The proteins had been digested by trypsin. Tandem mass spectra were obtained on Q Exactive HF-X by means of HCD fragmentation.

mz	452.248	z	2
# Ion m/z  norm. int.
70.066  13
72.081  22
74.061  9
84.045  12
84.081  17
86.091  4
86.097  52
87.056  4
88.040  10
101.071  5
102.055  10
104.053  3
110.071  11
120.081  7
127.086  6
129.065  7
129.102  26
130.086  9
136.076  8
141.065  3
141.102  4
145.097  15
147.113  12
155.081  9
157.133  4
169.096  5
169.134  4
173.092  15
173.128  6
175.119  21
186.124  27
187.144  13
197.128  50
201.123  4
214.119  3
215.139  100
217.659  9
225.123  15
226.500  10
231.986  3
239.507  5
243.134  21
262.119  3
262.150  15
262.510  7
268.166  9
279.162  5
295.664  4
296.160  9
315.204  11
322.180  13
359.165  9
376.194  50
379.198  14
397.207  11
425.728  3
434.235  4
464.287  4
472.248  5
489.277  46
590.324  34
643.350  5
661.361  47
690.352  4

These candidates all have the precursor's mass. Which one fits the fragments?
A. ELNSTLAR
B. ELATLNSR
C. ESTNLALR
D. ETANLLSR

Answer: B

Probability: 99%
Explained peaks:
T immonium: 74.061
E-H2O immonium: 84.045
L/I immonium: 86.097
N immonium: 87.056
a1: 102.055
internal AT-CO: 145.097
internal AT-H2O: 155.081
internal AT: 173.092
y1: 175.119
a2: 215.139
b2-H2O: 225.123
b2: 243.134
y2: 262.150
y5 2+: 295.664
b3-H2O: 296.160
y6-H2O 2+: 322.180
y3-NH3: 359.165
y3: 376.194
b4-H2O: 397.207
y4-NH3: 472.248
y4: 489.277
y5: 590.324
y6-H2O: 643.350
y6: 661.361